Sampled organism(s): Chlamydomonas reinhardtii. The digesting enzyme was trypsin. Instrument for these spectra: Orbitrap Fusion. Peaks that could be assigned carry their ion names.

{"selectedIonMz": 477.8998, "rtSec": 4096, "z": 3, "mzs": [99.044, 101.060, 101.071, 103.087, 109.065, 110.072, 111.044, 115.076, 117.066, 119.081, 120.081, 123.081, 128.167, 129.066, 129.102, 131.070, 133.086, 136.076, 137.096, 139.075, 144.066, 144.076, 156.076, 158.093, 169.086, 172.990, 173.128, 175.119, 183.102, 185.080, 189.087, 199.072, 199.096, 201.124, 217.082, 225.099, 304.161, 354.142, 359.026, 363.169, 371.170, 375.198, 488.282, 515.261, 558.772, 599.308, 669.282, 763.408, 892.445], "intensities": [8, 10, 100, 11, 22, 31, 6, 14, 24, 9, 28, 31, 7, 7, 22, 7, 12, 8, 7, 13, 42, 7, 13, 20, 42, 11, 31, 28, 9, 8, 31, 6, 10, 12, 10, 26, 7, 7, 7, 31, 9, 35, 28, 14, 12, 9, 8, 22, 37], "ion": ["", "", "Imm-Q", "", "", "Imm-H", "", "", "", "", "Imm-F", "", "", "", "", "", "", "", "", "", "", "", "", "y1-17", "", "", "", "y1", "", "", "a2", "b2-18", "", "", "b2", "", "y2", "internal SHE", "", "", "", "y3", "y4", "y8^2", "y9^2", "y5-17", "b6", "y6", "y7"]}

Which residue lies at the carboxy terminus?
Arginine (R).

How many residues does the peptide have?
12 residues long.

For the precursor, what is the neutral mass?
1430.678 Da, obtained as 3 × (m/z − 1.00728).

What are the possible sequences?
DTVSHEFQLAER
Estimated confidence: 0.99